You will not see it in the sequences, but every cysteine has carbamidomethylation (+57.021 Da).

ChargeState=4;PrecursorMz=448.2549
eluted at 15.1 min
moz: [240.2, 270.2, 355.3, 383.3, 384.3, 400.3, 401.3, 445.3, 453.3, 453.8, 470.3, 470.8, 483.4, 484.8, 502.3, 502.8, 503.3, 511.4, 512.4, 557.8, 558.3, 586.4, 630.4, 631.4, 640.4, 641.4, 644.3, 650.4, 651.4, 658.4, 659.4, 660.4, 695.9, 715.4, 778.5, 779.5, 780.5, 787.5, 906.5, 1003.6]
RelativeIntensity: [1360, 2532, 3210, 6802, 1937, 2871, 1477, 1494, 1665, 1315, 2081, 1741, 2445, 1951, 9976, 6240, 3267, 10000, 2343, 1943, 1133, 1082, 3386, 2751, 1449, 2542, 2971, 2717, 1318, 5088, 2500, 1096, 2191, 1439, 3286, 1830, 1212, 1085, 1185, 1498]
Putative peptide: RLIQFEPQKVKEKM[+15.9949] [99%]
PTMs: oxidation on M14; Formula: C80H136N22O22S; Error: -0.9 ppm; Share of listed intensity explained: 65%; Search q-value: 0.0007; Protein match: Recoverin (RCVRN, P35243); Protein positions: 184-197; Organism: Homo sapiens; Order not fixed by the main ion series: R1-L2, V10-M14
Identified fragments: 270.2 [b2] | 355.3 [a3] | 383.3 [b3] | 384.3 [b3 isotope] | 453.8 [y7++] | 483.4 [a4] | 502.3 [y8++] | 511.4 [b4] | 512.4 [b4 isotope] | 557.8 [y9-H2O++] | 630.4 [a5] | 640.4 [y10++ or b5-H2O] | 641.4 [b5-NH3] | 650.4 [y5] | 651.4 [y5 isotope] | 658.4 [b5] | 659.4 [b5 isotope] | 778.5 [y6] | 779.5 [y6 isotope] | 787.5 [b6] | 906.5 [y7] | 1003.6 [y8]

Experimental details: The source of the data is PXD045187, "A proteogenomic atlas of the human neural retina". Species: Homo sapiens. The sample: material: neural retina; clinical group: healthy (no visual impairment). The protease used was chymotrypsin. The instrument in this experiment was timsTOF Pro 2. Fragment masses are of low resolution, good to about 0.5 m/z.